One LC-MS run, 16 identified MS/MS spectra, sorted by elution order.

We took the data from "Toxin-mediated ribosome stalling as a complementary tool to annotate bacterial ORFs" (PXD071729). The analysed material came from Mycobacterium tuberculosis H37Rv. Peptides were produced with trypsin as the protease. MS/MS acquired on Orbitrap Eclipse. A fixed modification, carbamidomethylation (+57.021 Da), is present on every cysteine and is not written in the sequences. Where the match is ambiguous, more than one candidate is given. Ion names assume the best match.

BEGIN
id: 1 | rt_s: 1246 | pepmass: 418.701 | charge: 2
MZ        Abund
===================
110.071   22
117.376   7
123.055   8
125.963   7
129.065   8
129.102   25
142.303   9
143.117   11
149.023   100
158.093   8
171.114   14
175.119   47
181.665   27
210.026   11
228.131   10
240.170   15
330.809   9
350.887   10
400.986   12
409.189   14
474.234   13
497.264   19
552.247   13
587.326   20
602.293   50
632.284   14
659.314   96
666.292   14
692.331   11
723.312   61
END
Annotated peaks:
y1+ +R: 175.119
y3+ +M[+15.9949]S: 409.189
y6+ +GAE: 666.292
y7+ +G: 723.312
b2+ +LG: 171.114
b3+ +G: 228.131
y1-NH3+: 158.093
y4-CH4SO+: 474.234
y6-CH4SO+: 602.293
y7-CH4SO+: 659.314
a2+: 143.117
Proposed peptide: LGGAEM[+15.9949]SR (near certain, 99%)
Monoisotopic mass: 835.3858 Da; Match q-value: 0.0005

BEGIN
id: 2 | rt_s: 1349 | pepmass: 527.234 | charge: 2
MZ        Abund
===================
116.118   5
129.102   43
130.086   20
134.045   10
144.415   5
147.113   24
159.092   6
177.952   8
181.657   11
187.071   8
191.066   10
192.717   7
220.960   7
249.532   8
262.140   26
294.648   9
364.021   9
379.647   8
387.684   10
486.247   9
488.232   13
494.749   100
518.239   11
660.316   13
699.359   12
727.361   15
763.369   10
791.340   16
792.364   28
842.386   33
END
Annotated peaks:
y1+ +D: 134.045
y2+ +G: 191.066
b9+: 792.364
b7-H2O++: 294.648
b9-H2O++: 387.684
Proposed peptide: HAGPATAADAGD (very likely, 90%)
Monoisotopic mass: 1052.4523 Da; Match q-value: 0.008

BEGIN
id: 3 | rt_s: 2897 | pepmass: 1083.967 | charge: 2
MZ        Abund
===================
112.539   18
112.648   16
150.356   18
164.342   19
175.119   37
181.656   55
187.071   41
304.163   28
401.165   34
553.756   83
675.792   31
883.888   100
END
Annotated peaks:
y1+ +R: 175.119
y2+ +E: 304.163
y9++: 553.756
y11++ +ED: 675.792
y15++: 883.888
b2+ +GE: 187.071
b4+ +VD: 401.165
Proposed peptide: GEVDLSSEEDTSEAEREER (very likely, 90%)
Monoisotopic mass: 2165.9196 Da; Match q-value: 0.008

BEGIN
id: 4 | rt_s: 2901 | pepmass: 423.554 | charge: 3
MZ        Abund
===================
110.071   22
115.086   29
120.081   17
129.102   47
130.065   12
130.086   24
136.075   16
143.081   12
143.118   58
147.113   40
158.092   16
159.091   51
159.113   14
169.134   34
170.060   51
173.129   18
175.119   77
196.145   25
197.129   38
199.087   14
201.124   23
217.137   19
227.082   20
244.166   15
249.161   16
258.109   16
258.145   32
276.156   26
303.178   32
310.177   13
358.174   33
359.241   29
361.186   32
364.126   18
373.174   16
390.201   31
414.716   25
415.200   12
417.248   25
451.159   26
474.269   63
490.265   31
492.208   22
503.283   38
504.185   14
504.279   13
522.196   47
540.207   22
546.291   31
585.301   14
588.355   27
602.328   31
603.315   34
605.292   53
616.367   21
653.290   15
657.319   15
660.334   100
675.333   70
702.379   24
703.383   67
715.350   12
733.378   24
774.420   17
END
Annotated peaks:
y1+ +K: 147.113
y2+ +E: 276.156
y3+ +N: 390.201
y4+ +L: 503.283
y5+ +L: 616.367
b5+: 540.207
b6+ +I: 653.290
y1-H2O+: 129.102
y1-NH3+: 130.086
y2-H2O+: 258.145
y3-NH3+: 373.174
y9-NH3++: 504.279
b3-H2O+: 364.126
b4-H2O+: 451.159
b5-H2O+: 522.196
immonium H: 110.071
Proposed peptide: EDHSAILLNEK (near certain, 99%)
Monoisotopic mass: 1267.6408 Da; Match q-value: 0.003
Further peaks fit a co-eluting peptide: AADLDLAR, 2+, precursor 422.73. Ions: b2+ 143.081, y1+ 175.119, b3+ 258.109, y3+ 359.241, y4+ 474.269, y6+ 702.379

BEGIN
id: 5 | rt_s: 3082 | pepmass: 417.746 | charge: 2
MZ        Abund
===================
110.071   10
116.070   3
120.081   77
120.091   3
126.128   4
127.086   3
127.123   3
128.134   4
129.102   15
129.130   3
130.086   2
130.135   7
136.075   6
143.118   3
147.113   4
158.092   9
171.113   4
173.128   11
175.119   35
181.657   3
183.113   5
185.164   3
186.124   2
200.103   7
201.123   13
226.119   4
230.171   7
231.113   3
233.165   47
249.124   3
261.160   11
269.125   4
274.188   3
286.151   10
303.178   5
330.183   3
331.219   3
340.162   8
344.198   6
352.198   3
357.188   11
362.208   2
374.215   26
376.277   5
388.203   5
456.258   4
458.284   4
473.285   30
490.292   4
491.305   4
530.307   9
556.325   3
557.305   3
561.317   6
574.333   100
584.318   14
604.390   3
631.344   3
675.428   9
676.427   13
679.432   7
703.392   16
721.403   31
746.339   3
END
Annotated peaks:
y1+ +R: 175.119
y2+ +Q: 303.178
y3+ +A: 374.215
y4+ +V: 473.285
y5+ +T: 574.333
y6+ +F: 721.403
b2+ +LF: 261.160
b3+ +T: 362.208
y1-NH3+: 158.092
y2-NH3+: 286.151
y3-NH3+: 357.188
y4-NH3+: 456.258
y5-H2O+: 556.325
y5-NH3+: 557.305
y6-H2O+: 703.392
y6-H2O++: 352.198
b3-H2O+: 344.198
a2+: 233.165
int. VA-CO: 143.118
int. VA: 171.113
int. TV-CO: 173.128
int. TV-H2O: 183.113
int. AQ: 200.103
int. TV: 201.123
int. FT-H2O: 231.113
int. FT: 249.124
immonium F: 120.081
Proposed peptide: LFTVAQR (near certain, 99%)
Monoisotopic mass: 833.4759 Da; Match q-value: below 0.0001

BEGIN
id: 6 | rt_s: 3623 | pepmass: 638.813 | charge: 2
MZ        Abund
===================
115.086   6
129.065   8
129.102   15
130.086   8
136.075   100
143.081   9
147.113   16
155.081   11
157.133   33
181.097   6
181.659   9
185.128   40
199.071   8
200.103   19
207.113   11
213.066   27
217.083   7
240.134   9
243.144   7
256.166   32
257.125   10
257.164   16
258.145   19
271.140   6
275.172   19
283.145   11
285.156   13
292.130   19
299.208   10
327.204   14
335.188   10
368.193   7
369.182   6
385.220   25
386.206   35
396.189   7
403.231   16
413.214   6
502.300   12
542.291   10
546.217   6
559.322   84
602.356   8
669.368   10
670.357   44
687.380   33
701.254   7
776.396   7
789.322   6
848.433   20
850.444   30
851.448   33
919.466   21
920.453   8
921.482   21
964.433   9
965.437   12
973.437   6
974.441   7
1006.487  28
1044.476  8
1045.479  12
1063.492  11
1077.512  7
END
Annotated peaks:
y1+ +K: 147.113
y6+: 602.356
y9+ +ADM: 919.466
y10+ +S: 1006.487
y11+ +A: 1077.512
b2+ +AG: 129.065
b3+ +A: 200.103
b4+ +A: 271.140
y1-H2O+: 129.102
y1-NH3+: 130.086
a4+: 243.144
Proposed peptide: AGAASADMAAELAK (very likely, 90%)
Monoisotopic mass: 1275.6129 Da; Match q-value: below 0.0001

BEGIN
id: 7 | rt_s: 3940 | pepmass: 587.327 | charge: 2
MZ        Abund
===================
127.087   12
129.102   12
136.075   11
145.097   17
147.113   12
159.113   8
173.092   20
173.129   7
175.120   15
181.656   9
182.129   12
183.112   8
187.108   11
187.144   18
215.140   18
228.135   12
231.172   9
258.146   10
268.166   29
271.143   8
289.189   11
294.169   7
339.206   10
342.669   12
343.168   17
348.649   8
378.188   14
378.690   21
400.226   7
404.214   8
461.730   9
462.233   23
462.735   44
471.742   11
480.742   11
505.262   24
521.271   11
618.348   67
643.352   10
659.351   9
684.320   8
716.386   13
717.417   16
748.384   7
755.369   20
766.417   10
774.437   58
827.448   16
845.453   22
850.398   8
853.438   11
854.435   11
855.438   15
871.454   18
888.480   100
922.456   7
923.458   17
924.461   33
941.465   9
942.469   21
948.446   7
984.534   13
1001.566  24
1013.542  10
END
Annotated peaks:
y1+ +K: 147.113
y3+ +AA: 289.189
y4+ +D: 404.214
y5+ +T: 505.262
y6+ +L: 618.348
y7+ +V: 717.417
y8+ +G: 774.437
y9+ +N: 888.480
y10+ +I: 1001.566
b2+ +AT: 173.092
y1-H2O+: 129.102
y9-NH3+: 871.454
y10-NH3+: 984.534
b3-H2O+: 268.166
a2+: 145.097
int. NGV: 271.143
Proposed peptide: ATINGVLTDAAK (near certain, 99%)
Monoisotopic mass: 1172.6401 Da; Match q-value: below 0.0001

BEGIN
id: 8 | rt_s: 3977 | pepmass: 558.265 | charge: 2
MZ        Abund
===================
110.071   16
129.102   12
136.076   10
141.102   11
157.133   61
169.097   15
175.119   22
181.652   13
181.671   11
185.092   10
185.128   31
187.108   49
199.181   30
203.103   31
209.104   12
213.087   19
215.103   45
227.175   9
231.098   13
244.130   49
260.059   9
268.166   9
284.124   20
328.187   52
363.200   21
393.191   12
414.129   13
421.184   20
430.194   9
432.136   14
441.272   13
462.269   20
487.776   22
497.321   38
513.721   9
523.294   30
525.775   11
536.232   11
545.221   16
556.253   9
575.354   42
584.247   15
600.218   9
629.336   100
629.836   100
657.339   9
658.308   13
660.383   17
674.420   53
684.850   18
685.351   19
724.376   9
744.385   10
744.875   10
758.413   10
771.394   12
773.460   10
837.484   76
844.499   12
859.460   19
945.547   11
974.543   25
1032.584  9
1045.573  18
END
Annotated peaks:
y3+ +PAG: 244.130
b2+ +DV: 215.103
b3+ +L: 328.187
b4+ +L: 441.272
y7-H2O+: 600.218
a2+: 187.108
Proposed peptide: DVLLGSGDDPAG (very likely, 90%)
Monoisotopic mass: 1114.5142 Da; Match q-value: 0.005
Further peaks fit a co-eluting peptide: LATEPDAHYVLVSTR, 3+, precursor 557.96. Ions: y1+ 175.119, b2+ 185.128, y3+ 363.200, y4+ 462.269, y5+ 575.354, y6+ 674.420, y7+ 837.484, y8+ 974.543, y9+ 1045.573

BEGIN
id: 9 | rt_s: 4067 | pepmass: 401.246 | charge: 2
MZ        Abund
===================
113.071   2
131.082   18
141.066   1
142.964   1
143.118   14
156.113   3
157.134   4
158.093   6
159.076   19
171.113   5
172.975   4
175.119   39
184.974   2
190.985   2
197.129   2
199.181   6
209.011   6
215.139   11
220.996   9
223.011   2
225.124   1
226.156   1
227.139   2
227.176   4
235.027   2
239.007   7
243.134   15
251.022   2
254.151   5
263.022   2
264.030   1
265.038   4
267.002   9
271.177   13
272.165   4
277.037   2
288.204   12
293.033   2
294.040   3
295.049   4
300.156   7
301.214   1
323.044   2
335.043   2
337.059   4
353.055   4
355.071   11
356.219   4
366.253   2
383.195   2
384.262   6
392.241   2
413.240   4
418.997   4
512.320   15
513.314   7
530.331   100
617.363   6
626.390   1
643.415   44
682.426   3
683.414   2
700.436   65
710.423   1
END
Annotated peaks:
y1+ +R: 175.119
y2+ +I: 288.204
y4+ +EL: 530.331
y5+ +L: 643.415
y6+ +G: 700.436
b2+ +TG: 159.076
b3+ +L: 272.165
y1-NH3+: 158.093
y2-NH3+: 271.177
y3-NH3+: 384.262
y4-H2O+: 512.320
y5-NH3+: 626.390
y6-H2O+: 682.426
y6-NH3+: 683.414
b2-H2O+: 141.066
b3-H2O+: 254.151
b4-H2O+: 383.195
a2+: 131.082
precursor-H2O++: 392.241
int. GL-CO: 143.118
int. GL: 171.113
int. LI-CO: 199.181
int. LE-CO: 215.139
int. LE-H2O: 225.124
int. LI: 227.176
int. LE: 243.134
int. GLE: 300.156
int. LEL: 356.219
int. GLEL: 413.240
Proposed peptide: TGLELIR (very likely, 90%)
Monoisotopic mass: 800.4756 Da; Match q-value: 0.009

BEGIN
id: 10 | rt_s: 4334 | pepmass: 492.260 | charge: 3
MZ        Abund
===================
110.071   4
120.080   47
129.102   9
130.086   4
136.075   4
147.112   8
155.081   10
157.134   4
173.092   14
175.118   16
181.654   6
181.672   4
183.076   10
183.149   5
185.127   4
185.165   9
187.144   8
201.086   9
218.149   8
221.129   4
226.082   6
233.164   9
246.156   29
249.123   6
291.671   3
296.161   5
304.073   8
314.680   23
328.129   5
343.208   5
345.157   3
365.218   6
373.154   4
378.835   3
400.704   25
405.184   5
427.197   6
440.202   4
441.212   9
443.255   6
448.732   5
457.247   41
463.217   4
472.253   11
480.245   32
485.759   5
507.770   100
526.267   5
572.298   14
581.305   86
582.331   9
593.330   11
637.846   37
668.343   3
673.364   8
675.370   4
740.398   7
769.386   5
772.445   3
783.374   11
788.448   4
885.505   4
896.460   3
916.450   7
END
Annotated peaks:
y1+ +R: 175.118
y2+ +A: 246.156
y4+ +PE: 472.253
y5++ +R: 314.680
y7++ +GD: 400.704
y8++ +L: 457.247
y9++ +T: 507.770
y10++ +F: 581.305
y11++ +L: 637.846
y12++ +A: 673.364
b2+ +EA: 201.086
b6+: 675.370
y7-NH3+: 783.374
y8-NH3+: 896.460
y8-NH3++: 448.732
y10-H2O++: 572.298
b2-H2O+: 183.076
b3-H2O+: 296.161
a2+: 173.092
int. AL-CO: 157.134
int. AL: 185.127
int. FT-CO: 221.129
int. FT: 249.123
immonium F: 120.080
Proposed peptide: EALFTLGDRPEAR (near certain, 99%)
Monoisotopic mass: 1473.7576 Da; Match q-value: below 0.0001

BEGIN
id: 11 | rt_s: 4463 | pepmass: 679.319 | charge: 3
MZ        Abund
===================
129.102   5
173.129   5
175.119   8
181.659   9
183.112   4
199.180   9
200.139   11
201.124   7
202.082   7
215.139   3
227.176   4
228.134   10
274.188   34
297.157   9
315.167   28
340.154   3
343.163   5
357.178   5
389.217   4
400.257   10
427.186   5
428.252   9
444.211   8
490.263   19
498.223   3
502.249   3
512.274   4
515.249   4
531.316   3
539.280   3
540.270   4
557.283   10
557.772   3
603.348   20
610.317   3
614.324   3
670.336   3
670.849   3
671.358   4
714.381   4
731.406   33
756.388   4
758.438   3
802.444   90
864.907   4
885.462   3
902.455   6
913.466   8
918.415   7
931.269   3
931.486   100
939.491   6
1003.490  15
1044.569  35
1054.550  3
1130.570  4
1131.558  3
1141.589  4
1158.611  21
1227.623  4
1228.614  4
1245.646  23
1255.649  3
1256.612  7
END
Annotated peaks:
y5+: 531.316
y7+ +NI: 758.438
b2+ +IT: 215.139
b4+ +NV: 428.252
b5+ +E: 557.283
b6+ +G: 614.324
y1-H2O+: 129.102
b5-H2O+: 539.280
b5-NH3+: 540.270
a4+: 400.257
Proposed peptide: ITNVEGEGCGTCNIAEALK (very likely, 90%)
Monoisotopic mass: 2034.9350 Da; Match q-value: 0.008

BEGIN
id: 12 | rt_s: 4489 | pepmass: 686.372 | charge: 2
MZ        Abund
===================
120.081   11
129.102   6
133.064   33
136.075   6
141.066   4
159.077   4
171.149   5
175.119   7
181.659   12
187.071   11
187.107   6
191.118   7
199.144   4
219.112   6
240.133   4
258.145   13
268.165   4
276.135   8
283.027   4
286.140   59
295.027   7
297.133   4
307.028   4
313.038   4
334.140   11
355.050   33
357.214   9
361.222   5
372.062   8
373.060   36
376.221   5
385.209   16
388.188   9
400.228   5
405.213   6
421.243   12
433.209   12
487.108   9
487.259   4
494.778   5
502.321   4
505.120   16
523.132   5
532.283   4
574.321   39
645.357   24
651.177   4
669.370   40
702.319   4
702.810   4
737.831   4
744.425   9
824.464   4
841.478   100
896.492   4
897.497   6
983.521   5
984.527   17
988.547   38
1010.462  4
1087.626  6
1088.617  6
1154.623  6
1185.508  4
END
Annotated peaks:
y1+ +R: 175.119
y3+ +PQ: 400.228
y6+ +PAT: 669.370
y8+ +NL: 896.492
y9+ +S: 983.521
b2+ +FA: 219.112
b3+ +G: 276.135
a2+: 191.118
immonium F: 120.081
Proposed peptide: FAGLSNLPATPQR (very likely, 90%)
Monoisotopic mass: 1370.7306 Da; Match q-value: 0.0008
Further peaks fit a co-eluting peptide: ADVVFPVAPTTQK, 2+, precursor 686.88. Ions: b2+ 187.071, b3+ 286.140, y3+ 376.221, b4+ 385.209, y5+ 574.321, y6+ 645.357, y7+ 744.425, y8+ 841.478, y9+ 988.547

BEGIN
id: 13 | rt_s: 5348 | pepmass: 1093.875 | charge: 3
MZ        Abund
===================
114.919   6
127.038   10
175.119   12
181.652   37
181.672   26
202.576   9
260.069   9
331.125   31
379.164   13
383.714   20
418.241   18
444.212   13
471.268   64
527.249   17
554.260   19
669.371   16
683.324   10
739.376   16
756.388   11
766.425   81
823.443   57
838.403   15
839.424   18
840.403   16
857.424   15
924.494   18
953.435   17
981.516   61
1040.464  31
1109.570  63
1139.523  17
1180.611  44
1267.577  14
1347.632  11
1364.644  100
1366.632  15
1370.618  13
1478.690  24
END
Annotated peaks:
y1+ +R: 175.119
y5+: 471.268
y7+ +PT: 669.371
y8+ +P: 766.425
y8++: 383.714
y9+ +G: 823.443
y10+ +T: 924.494
y11+ +G: 981.516
y13+ +GA: 1109.570
y14+ +A: 1180.611
b8+: 756.388
b9+ +T: 857.424
b6-H2O+: 554.260
b8-NH3+: 739.376
b9-H2O+: 839.424
b9-NH3+: 840.403
Proposed peptide: GDNATLLATPADTGLSQSESGIAGAGTGPPTPGAAR (very likely, 90%)
Monoisotopic mass: 3278.6015 Da; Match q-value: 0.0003

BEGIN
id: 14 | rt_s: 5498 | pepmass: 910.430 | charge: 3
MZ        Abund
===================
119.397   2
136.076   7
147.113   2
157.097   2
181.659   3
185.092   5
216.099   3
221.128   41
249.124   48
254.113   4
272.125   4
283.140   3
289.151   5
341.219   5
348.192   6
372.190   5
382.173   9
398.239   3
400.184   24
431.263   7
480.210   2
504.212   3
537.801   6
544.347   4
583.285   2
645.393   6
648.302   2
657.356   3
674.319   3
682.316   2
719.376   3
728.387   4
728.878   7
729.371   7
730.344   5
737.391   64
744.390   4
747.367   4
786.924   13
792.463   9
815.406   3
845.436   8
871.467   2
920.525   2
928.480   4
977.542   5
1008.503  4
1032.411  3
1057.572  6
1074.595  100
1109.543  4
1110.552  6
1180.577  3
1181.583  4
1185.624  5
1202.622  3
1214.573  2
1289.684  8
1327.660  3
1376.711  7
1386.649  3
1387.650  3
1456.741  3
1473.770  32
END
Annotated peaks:
y1+ +K: 147.113
y3+ +PP: 341.219
y4+ +G: 398.239
y7+ +GTT: 657.356
y8+ +S: 744.390
y9+ +T: 845.436
y10+ +Y: 1008.503
y11+ +T: 1109.543
y12+ +A: 1180.577
b7+: 674.319
b15+: 1386.649
immonium Y: 136.076
y11+ isotope: 1110.552
y12+ isotope: 1181.583
b15+ isotope: 1387.650
Proposed peptide: VAPGGYEPMGGDALAYATYTSGTTGPPK (very likely, 90%)
Monoisotopic mass: 2728.2690 Da; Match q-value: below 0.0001

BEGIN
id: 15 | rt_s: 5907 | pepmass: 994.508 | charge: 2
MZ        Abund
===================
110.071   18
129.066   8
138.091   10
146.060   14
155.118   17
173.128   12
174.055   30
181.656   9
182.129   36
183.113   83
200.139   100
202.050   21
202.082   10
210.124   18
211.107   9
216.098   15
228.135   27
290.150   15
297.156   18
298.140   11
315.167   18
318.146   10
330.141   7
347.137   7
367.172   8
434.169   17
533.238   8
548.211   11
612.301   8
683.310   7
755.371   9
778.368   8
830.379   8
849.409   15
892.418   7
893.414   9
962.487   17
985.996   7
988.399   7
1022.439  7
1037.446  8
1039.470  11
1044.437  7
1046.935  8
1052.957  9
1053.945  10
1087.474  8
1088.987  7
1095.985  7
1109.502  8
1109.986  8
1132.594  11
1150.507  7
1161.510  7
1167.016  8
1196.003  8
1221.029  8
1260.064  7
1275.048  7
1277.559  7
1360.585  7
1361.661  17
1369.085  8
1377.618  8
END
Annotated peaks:
y7+: 778.368
y8+ +A: 849.409
y9+ +L: 962.487
y11+ +AV: 1132.594
y13+ +ND: 1361.661
precursor-NH3++: 985.996
Proposed peptide: QAAGVTVNDAVLAMCAGALR (very likely, 90%)
Monoisotopic mass: 1986.9979 Da; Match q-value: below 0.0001

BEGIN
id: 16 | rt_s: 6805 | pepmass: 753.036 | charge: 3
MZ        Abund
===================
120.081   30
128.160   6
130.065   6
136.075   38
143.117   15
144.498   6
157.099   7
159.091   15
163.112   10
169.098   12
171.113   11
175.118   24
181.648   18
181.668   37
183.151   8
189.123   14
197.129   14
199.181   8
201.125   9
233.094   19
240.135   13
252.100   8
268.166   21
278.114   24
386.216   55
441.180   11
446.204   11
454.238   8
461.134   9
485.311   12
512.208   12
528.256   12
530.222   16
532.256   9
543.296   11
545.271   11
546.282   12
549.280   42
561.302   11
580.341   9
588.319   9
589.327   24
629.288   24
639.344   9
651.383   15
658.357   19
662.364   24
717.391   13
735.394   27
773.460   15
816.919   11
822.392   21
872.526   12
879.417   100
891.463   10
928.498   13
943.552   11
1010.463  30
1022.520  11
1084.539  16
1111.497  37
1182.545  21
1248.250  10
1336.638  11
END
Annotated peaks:
y1+ +R: 175.118
y3+ +PN: 386.216
y4+ +Y: 549.280
y5+ +L: 662.364
y6+ +C: 822.392
y7+ +G: 879.417
y8+ +M: 1010.463
y9+ +T: 1111.497
y10+ +A: 1182.545
b2+ +YN: 278.114
b4+ +PA: 446.204
b5+ +V: 545.271
b6+ +I: 658.357
b9+ +AQA: 928.498
y4-NH3+: 532.256
int. AV-CO: 143.117
int. PA: 169.098
int. AV: 171.113
int. TM: 233.094
int. PAV: 268.166
immonium F: 120.081
immonium Y: 136.075
Proposed peptide: YNPAVIAQAFATMGCLYPNR (near certain, 99%)
Monoisotopic mass: 2256.0820 Da; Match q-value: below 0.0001